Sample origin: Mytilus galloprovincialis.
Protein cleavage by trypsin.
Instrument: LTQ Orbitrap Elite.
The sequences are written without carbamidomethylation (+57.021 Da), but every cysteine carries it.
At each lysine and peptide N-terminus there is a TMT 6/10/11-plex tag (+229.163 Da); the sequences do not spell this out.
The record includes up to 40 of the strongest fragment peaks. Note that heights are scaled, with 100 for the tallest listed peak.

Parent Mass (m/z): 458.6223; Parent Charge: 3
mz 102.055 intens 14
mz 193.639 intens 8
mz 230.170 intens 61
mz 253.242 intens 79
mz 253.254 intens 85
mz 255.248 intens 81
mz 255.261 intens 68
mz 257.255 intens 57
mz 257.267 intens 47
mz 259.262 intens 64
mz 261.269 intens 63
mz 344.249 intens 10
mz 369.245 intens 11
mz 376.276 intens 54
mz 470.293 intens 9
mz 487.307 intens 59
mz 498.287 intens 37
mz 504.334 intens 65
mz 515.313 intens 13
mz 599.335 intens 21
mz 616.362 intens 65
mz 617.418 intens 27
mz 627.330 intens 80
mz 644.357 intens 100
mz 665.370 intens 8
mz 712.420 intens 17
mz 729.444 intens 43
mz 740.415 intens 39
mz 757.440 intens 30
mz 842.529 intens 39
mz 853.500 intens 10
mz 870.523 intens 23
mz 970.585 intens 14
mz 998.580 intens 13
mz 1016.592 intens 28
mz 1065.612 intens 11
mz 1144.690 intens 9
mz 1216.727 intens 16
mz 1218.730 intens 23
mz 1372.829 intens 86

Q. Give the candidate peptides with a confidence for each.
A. REELLQK
Confidence: secure, 99%

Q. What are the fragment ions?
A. 376.276 -> y1+; 504.334 -> y2+; 617.418 -> y3+; 193.639 -> b1++; 515.313 -> b2+; 644.357 -> b3+; 757.440 -> b4+; 870.523 -> b5+; 998.580 -> b6+; 487.307 -> y2-NH3+; 970.585 -> y6-H2O+; 498.287 -> b2-NH3+; 627.330 -> b3-NH3+; 740.415 -> b4-NH3+; 853.500 -> b5-NH3+; 616.362 -> a3+; 729.444 -> a4+; 842.529 -> a5+; 102.055 -> imm(E); 230.170 -> cleaved tag

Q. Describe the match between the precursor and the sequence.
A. The calculated m/z equals 458.6221; accordingly, the error equals +0.5 ppm.

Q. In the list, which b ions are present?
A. b1, b2, b3, b4, b5 and b6.

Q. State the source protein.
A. Dolichyl-diphosphooligosaccharide--protein glycosyltransferase subunit 1 (MGAL_10B066712, A0A8B6DCU4), residues 289 to 295.

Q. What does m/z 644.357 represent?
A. m/z 644.357, ion b3+, the first 3 residues (REE), charge 1+.